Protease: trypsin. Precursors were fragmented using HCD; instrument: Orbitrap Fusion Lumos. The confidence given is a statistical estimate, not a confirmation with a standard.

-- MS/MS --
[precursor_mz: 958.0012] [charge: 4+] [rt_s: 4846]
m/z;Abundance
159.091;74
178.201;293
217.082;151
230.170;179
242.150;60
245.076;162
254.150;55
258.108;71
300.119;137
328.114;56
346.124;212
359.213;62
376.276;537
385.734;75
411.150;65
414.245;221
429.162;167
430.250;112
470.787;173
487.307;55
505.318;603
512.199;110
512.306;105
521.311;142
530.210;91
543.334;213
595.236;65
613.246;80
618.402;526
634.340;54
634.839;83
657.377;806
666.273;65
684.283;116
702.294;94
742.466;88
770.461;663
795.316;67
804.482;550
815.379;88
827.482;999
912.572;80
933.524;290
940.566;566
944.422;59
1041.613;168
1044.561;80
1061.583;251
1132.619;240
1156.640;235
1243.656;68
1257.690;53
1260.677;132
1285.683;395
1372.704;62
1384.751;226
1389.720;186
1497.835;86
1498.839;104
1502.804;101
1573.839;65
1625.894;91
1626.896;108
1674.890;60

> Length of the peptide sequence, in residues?
Its length is 30 residues.

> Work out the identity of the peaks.
* 376.28 = y1 +K[+229.1629]
* 505.32 = y2 +E
* 618.40 = y3 +L
* 804.48 = y4 +W
* 933.52 = y5 +E
* 1061.58 = y6 +Q
* 1132.62 = y7 +A
* 1260.68 = y8 +Q
* 1389.72 = y9 +E
* 1502.80 = y10 +L
* 1573.84 = y11 +A
* 1674.89 = y12 +T
* 359.21 = b1 +[+229.1629]-E
* 430.25 = b2 +A
* 543.33 = b3 +L
* 657.38 = b4 +N
* 770.46 = b5 +I
* 827.48 = b6 +G
* 940.57 = b7 +L
* 1041.61 = b8 +T
* 1156.64 = b9 +D
* 1285.68 = b10 +E
* 1384.75 = b11 +V
* 1497.84 = b12 +L
* 1625.89 = b13 +Q
* 487.31 = y2-H2O
* 1044.56 = y6-NH3
* 1243.66 = y8-NH3
* 1372.70 = y9-NH3
* 742.47 = a5
* 912.57 = a7
* 1257.69 = a10
* 217.08 = int(TD)
* 242.15 = int(LQ)
* 245.08 = int(DE)
* 258.11 = int(EQ)
* 300.12 = int(PSD)
* 328.11 = int(TDE-H2O)
* 346.12 = int(TDE)
* 429.16 = int(PSDE)
* 530.21 = int(PSDET)
* 159.09 = imm W
* 230.17 = whole tag
* 1498.84 = b12 isotope
* 1626.90 = b13 isotope

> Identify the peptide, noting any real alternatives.
- [+229.1629]-EALNIGLTDEVLQPSDETTALEQAQEWLEK[+229.1629] (prob. 99%)

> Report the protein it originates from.
Ethylmalonyl-CoA decarboxylase (Echdc1, Q9D9V3), residues 237 to 266.

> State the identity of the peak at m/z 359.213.
m/z 359.213 is due to b1, that is, the first residue (E), charge 1+.

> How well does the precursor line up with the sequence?
The computed m/z is 958.0003; the error is therefore +0.9 ppm.

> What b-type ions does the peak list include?
b1, b2, b3, b4, b5, b6, b7, b8, b9, b10, b11, b12 and b13.